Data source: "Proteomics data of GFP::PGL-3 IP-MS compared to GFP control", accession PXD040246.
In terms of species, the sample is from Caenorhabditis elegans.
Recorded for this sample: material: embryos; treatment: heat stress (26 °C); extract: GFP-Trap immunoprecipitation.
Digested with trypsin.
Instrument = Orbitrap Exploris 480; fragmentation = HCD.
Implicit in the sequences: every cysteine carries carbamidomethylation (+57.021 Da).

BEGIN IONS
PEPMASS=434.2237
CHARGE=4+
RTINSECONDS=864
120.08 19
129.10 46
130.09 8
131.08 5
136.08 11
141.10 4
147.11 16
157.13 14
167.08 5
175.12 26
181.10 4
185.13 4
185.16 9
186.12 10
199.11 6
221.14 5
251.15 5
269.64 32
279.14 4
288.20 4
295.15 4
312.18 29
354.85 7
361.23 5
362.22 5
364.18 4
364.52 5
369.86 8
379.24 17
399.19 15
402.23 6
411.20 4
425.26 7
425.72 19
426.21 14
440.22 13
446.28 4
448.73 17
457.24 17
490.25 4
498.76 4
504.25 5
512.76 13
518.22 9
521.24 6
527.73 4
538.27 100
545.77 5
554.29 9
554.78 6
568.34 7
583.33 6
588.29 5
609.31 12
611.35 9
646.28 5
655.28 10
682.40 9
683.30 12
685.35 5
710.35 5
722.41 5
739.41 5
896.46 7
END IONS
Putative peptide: KIHPTFGDQTAPEHR, probability 99%
Formula: C76H116N24O23
Mass error: +0.7 ppm
Intensity explained: 48%
Bonds covered: 7 of 14
Peak labels: 538.27 = y(4)+, 269.64 = y(4)++, 312.18 = y(2)+, 175.12 = y(1)+, 120.08 = F immonium, 379.24 = b(3)+, 448.73 = b(8)++, 440.22 = b(8)-NH3++, 512.76 = b(9)++, 609.31 = y(5)+, 518.22 = int. PTFGD, 896.46 = b(8)+, 521.24 = y(4)-NH3+, 199.11 = int. PT, 504.25 = b(9)-NH3++, 251.15 = int. IH, 646.28 = int. PTFGDQ, 361.23 = b(3)-H2O+, 362.22 = b(3)-NH3+, 710.35 = y(6)+, 181.10 = int. PT-H2O